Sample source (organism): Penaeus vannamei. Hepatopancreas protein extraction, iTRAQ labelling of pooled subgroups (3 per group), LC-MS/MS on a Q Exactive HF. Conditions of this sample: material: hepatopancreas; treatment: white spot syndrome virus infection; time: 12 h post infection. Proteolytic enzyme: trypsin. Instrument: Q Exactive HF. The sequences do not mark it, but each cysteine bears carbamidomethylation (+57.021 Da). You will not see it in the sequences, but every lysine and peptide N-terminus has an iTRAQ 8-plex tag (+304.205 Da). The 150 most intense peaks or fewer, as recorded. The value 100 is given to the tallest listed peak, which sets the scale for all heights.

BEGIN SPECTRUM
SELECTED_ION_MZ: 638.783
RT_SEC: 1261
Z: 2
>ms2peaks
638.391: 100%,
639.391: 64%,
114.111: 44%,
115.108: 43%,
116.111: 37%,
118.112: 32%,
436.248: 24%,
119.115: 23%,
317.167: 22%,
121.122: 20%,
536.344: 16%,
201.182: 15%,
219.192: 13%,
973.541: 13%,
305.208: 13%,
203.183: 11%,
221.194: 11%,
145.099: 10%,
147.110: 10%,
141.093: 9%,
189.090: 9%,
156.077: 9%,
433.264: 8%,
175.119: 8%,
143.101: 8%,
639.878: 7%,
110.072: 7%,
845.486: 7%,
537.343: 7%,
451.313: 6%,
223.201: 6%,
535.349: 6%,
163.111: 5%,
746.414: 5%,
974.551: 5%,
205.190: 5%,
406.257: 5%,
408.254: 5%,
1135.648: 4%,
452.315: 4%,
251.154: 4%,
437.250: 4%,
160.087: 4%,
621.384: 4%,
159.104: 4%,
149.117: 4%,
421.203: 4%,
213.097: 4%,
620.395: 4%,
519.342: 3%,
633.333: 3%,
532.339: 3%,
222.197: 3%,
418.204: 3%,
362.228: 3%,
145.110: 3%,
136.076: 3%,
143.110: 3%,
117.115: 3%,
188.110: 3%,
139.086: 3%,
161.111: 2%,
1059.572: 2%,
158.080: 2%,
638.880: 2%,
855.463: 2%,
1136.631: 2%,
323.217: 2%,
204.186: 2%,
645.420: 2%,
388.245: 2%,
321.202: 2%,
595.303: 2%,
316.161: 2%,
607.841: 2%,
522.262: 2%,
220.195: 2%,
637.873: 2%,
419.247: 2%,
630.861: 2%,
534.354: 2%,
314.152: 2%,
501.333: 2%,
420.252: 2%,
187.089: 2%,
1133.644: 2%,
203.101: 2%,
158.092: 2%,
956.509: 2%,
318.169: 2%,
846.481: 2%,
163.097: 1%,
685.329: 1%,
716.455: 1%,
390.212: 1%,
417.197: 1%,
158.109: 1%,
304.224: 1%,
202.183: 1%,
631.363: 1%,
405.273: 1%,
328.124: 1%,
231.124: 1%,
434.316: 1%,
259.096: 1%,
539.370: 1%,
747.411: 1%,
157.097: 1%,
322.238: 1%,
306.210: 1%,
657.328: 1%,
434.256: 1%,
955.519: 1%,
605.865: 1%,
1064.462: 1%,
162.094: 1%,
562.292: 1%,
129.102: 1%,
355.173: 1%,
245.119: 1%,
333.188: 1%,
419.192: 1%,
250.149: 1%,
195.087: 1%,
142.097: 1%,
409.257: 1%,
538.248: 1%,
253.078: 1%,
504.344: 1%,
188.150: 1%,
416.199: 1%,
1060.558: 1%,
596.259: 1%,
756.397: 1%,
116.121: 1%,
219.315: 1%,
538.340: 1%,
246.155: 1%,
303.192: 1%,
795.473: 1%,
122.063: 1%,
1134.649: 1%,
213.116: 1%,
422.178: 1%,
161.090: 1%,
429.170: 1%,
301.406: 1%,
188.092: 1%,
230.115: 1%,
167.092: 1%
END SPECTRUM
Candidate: GCYYTDGH
Confidence in the match: likely
Neutral mass: 1275.551 Da
Assigned peaks: reporter ion (114.111), reporter ion (115.108), reporter ion (116.111), reporter ion (118.112), reporter ion (119.115), reporter ion (121.122), y1 (156.077), immonium H (110.072), y2 (213.097), b1 (362.228), immonium Y (136.076), reporter ion (117.115), b2 (522.262), b3 (685.329), y3 (328.124), a3 (657.328), b6 (1064.462), y2-H2O (195.087), reporter ion (116.121), y4 (429.170)